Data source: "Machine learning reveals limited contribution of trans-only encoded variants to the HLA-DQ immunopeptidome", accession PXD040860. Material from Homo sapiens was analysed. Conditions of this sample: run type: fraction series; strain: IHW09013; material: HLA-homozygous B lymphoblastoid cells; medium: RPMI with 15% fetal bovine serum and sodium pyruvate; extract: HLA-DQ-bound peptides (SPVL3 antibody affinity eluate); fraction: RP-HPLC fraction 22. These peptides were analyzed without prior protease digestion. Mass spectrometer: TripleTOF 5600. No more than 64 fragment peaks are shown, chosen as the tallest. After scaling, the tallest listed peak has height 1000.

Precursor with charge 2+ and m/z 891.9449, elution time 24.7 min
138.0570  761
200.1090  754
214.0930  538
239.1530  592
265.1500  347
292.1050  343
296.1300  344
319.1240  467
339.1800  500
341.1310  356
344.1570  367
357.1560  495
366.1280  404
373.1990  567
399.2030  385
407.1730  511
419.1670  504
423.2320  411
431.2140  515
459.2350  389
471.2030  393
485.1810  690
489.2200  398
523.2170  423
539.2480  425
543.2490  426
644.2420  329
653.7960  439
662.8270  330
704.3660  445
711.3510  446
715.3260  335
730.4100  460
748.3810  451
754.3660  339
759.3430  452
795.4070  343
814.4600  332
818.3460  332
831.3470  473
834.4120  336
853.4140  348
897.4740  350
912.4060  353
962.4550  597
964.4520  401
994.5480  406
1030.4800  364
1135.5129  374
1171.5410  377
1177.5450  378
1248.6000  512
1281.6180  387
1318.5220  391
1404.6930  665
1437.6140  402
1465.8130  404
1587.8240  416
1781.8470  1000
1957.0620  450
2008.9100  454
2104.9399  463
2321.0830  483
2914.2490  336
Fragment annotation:
ion	m/z
y2	265.1500
y10	994.5480
b2	200.1090
b9++	459.2350
b12	1248.6000
b14	1404.6930
b5-H2O	485.1810
b10-H2O	1030.4800
Ranked matches:
1) AQSESAQSKMLSGVGGFV, fairly confident
Molecular formula: C75H123N21O27S
Calculated monoisotopic mass: 1781.8618 Da
Bond coverage: 6 of 17
Protein match: HLA class II histocompatibility antigen, DR beta 5 chain (HLA-DRB5, Q30154)
Order taken from the database: A1-Q2, S3-S8, M10-S12, G13-V14, F17-V18